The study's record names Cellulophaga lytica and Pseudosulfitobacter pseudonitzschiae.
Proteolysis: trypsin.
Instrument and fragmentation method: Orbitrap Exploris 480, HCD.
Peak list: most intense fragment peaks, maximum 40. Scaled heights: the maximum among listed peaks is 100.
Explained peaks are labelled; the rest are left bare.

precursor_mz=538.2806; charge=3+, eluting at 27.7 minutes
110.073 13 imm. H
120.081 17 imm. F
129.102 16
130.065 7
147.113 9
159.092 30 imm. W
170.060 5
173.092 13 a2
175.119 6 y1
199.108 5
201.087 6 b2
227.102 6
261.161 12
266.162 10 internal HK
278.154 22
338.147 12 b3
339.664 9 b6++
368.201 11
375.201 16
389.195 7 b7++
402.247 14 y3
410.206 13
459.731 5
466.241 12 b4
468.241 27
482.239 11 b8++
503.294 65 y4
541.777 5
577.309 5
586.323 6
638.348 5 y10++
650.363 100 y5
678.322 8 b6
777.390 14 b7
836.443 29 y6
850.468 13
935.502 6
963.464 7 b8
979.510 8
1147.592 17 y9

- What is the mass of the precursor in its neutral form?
  With 1.00728 as the proton mass, (m/z − 1.00728) × 3 = 1611.820 Da.

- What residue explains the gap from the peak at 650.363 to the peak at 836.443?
  A difference of 186.080 is observed; it matches tryptophan (W), residue mass 186.079.

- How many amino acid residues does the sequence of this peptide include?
  It contains 13 residues.

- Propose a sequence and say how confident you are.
  AEHKPDVWFTNLR
Probability: 99%